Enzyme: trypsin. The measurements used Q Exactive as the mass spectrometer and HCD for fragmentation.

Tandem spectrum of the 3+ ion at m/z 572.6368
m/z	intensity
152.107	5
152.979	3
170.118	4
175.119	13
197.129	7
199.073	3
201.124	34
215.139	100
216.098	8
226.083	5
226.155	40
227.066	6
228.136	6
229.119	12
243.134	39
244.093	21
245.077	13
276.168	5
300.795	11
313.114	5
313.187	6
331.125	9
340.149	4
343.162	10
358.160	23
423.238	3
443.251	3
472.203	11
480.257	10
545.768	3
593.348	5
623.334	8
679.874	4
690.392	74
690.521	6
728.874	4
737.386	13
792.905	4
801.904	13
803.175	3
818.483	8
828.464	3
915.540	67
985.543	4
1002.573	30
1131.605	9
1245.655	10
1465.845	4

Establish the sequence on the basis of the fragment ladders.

A neutral mass of 1714.889 Da follows from the precursor at m/z 572.6368 with charge 3+.

The y ions, taken from the C-terminus, build up from water plus a proton (19.018):
y1 175.119: +156.101 = R
y2 276.168: +101.049 = T
y3 423.238: +147.070 = F
y4 480.257: +57.019 = G
y5 593.348: +113.091 = L/I
y6 690.392: +97.044 = P
y7 818.483: +128.091 = K
y8 915.540: +97.057 = P
y9 1002.573: +87.033 = S
y10 1131.605: +129.032 = E
y11 1245.655: +114.050 = N
Whole peptide (MH+) minus the last y ion: 470.24 = an unresolved gap

With a proton (1.007) as the starting point, the b ladder from the N-terminus reads:
b2 243.134: +242.127 = a gap that could be E + L/I, or K + N
b3 358.160: +115.026 = D

b 358.160 plus y 1245.655 differs from the neutral mass plus two protons by 113.09 = L/I

Sequence with mass gaps: [242.127]DLNESPKPLGFTR. Mass does not tell L from I, so L stands for either.

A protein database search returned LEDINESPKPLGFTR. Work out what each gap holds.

- LE: calculated 242.127, observed 242.127
Its calculated mass is 1714.889 Da, and the precursor gives 1714.889.

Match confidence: very high
Fragment assignments: {"y1+": 175.119, "DI-CO internal": 201.124, "a2+": 215.139, "NE-CO internal": 216.098, "NE-H2O internal": 226.083, "PK internal": 226.155, "ED-H2O internal": 227.066, "IN internal": 228.136, "DI internal": 229.119, "b2+": 243.134, "NE internal": 244.093, "ED internal": 245.077, "y2+": 276.168, "NES-H2O internal": 313.114, "SPK internal": 313.187, "NES internal": 331.125, "b3-H2O+": 340.149, "DIN internal": 343.162, "b3+": 358.160, "y3+": 423.238, "EDIN internal": 472.203, "y4+": 480.257, "y5+": 593.348, "y11++": 623.334, "y12++": 679.874, "y6+": 690.392, "y13-NH3++": 728.874, "y13++": 737.386, "y14-H2O++": 792.905, "y14++": 801.904, "y7+": 818.483, "y8+": 915.540, "y9-NH3+": 985.543, "y9+": 1002.573, "y10+": 1131.605, "y11+": 1245.655}